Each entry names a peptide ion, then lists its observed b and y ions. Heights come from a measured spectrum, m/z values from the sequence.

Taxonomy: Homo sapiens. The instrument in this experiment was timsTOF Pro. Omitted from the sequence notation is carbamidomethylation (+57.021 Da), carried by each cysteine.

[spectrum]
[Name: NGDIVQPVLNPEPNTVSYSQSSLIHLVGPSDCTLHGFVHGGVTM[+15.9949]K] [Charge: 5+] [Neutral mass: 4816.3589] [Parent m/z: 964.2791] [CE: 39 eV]
|ProductMz|Abundance|Annotation|
|---|---|---|
|1440.710|814|y27++|
|1276.653|75|b12|
|1189.591|452|y22++|
|1050.558|356|b10|
|1048.524|999|y10|
|958.443|349|y18++|
|936.515|486|b9|
|844.435|698|y8|
|823.431|438|b8|
|745.366|500|y7|
|724.362|684|b7|
|627.310|958|b6|
|608.307|534|y6|
|499.251|589|b5|
|400.183|582|b4|
|287.099|766|b3|

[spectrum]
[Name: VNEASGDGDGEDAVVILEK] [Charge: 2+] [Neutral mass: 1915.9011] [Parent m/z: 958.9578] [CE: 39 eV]
|ProductMz|Abundance|Annotation|
|---|---|---|
|1416.685|136|y14|
|1359.664|316|y13|
|1244.637|534|y12|
|1187.615|56|y11|
|1072.589|323|y10|
|1031.391|273|b11|
|902.349|385|b10|
|886.524|273|y8|
|845.327|478|b9|
|771.497|379|y7|
|730.300|658|b8|
|673.279|447|b7|
|601.392|769|y5|
|558.252|527|b6|
|502.324|999|y4|
|501.230|707|b5|
|414.198|670|b4|
|389.239|583|y3|
|343.161|410|b3|
|276.155|645|y2|

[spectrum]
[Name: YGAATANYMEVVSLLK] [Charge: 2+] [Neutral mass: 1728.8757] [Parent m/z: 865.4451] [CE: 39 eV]
|ProductMz|Abundance|Annotation|
|---|---|---|
|1367.724|200|y12|
|1270.577|244|b12|
|1266.676|287|y11|
|1195.639|200|y10|
|1081.596|562|y9|
|1072.440|125|b10|
|918.533|362|y8|
|812.357|506|b8|
|787.492|300|y7|
|658.450|955|y6|
|649.294|631|b7|
|559.381|999|y5|
|535.251|431|b6|
|464.214|237|b5|
|460.313|780|y4|
|363.166|575|b4|
|292.129|500|b3|

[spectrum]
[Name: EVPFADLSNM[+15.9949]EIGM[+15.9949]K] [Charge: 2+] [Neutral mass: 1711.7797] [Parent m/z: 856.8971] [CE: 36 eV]
|ProductMz|Abundance|Annotation|
|---|---|---|
|1249.541|196|b11|
|1240.555|309|y11|
|1169.518|999|y10|
|1120.498|999|b10|
|1054.491|433|y9|
|941.407|690|y8|
|859.420|525|b8|
|854.375|505|y7|
|772.388|391|b7|
|740.332|968|y6|
|593.296|494|y5|
|544.277|824|b5|
|473.239|278|b4|
|464.254|834|y4|
|351.170|505|y3|
|229.118|906|b2|

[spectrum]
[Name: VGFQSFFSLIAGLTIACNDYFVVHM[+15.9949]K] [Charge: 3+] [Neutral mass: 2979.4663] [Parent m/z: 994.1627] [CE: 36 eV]
|ProductMz|Abundance|Annotation|
|---|---|---|
|1084.548|562|y19++|
|1013.509|863|b9|
|927.948|601|y16++|
|892.429|815|y15++|
|813.393|999|b7|
|776.412|708|y6|
|666.325|863|b6|
|629.344|524|y5|
|530.276|756|y4|
|432.224|679|b4|

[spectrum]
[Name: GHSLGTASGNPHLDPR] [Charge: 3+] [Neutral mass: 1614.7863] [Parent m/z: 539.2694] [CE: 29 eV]
|ProductMz|Abundance|Annotation|
|---|---|---|
|734.394|502|y6|
|672.818|273|b14++|
|637.342|534|y5|
|624.310|577|b7|
|282.120|999|b3|
|272.172|627|y2|